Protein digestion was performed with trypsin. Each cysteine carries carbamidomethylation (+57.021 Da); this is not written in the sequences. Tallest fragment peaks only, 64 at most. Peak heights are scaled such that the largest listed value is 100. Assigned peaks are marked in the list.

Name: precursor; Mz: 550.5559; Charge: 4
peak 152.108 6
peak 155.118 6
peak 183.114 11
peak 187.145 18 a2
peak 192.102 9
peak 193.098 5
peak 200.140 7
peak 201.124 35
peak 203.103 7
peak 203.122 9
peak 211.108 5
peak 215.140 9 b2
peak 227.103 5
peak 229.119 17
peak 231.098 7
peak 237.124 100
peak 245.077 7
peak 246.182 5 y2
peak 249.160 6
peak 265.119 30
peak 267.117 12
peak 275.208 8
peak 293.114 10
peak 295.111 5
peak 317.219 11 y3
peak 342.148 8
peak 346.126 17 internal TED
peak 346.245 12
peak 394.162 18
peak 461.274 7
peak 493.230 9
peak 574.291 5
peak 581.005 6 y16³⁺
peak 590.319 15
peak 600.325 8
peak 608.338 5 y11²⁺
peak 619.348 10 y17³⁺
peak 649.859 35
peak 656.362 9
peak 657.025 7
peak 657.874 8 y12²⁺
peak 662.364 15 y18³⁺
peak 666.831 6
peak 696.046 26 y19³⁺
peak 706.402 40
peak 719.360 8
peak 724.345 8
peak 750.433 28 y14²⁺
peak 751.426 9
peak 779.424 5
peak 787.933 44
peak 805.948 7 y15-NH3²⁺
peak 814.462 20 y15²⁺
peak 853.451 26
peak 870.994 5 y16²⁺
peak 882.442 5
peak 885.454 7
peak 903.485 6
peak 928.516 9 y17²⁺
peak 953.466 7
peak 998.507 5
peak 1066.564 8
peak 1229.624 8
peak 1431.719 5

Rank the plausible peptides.
LTEDIQGKVDRLNSVVDAVK
Probability: 99%
Competing matches: none
Apparently also in the isolation window: TYEVMYIVRPNIEEDAKK/4 at m/z 550.28, with 265.119 -> b2 | 275.208 -> y2 | 346.245 -> y3 | 394.162 -> b3 | 461.274 -> y4 | 493.230 -> b4 | 590.319 -> y5 | 719.360 -> y6